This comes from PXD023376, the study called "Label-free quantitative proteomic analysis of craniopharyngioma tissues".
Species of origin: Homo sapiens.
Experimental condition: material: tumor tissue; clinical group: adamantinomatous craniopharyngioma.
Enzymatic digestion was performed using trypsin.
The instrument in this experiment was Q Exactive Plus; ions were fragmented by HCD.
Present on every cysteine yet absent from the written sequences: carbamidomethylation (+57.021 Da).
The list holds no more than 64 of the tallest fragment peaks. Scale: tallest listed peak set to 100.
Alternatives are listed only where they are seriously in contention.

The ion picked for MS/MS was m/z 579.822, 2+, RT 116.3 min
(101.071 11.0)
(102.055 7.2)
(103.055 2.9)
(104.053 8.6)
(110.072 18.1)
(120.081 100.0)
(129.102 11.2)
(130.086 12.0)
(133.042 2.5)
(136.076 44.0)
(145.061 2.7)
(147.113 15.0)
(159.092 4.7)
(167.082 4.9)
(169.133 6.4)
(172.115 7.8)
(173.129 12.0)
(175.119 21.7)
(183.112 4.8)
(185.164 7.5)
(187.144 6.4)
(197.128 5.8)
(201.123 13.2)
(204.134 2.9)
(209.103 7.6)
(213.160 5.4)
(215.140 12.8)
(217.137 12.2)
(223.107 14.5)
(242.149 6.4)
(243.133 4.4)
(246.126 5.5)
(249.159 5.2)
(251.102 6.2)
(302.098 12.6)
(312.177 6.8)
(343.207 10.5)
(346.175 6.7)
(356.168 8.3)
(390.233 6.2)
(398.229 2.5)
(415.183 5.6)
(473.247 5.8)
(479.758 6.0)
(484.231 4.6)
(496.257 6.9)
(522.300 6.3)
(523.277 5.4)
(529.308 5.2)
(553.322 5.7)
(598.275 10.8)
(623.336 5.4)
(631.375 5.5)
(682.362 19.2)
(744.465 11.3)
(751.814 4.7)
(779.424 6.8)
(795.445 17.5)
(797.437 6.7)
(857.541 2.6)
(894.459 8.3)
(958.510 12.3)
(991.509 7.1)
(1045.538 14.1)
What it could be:
1. N(deam)GEILQISVGK	90%
Chemical formula: C50H87N13O18
Matched intensity: 17%
Backbone bonds with an ion: 7 of 10
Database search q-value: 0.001
Annotation: 101.071: imm Q; 102.055: imm E; 129.102: y_1-H2O+; 130.086: y_1-NH3+; 145.061: a_2+; 147.113: y_1+; 204.134: y_2+; 302.098: b_3+; 390.233: y_4+; 415.183: b_4+; 522.300: y_10++; 631.375: y_6+; 744.465: y_7+; 857.541: y_8+